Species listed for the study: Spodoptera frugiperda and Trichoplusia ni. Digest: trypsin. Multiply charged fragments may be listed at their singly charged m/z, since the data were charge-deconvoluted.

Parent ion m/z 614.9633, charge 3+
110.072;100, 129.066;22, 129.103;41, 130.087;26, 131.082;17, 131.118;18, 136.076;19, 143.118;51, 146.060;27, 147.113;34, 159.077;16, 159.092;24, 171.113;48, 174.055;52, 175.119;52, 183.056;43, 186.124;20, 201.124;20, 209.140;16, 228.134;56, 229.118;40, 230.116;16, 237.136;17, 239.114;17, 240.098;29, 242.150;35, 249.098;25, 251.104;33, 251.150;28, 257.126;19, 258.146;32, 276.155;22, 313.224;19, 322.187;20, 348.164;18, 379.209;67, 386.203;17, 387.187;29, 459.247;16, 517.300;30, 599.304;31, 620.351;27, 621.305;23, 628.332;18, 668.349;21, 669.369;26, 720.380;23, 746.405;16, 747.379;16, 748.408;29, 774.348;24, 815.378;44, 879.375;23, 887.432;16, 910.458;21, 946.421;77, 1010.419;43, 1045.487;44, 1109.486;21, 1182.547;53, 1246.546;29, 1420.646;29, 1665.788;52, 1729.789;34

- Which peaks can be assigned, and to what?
  110.07 = immonium H | 946.42 = y8-64 | 228.13 = b3 | 1182.55 = y10-64 | 175.12 = y1 | 1665.79 = y15-64 | 143.12 = a2 | 171.11 = b2 | 1045.49 = y9-64 | 815.38 = y7-64 | 1010.42 = y8 | 1729.79 = y15 | 599.30 = y5-64 | 1246.55 = y10 | 879.38 = y7 | 1109.49 = y9 | 322.19 = y2 | 459.25 = y3

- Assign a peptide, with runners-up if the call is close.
  IGGIQQHVMSEGM[+15.9949]HFR (firm, 98%)

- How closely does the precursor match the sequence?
  The theoretical value, m/z 614.9628, yields a relative error of +0.8 ppm.

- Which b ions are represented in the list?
  b2 and b3.

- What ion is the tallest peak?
  Assignment for m/z 110.072: immonium H, i.e. the immonium ion of histidine.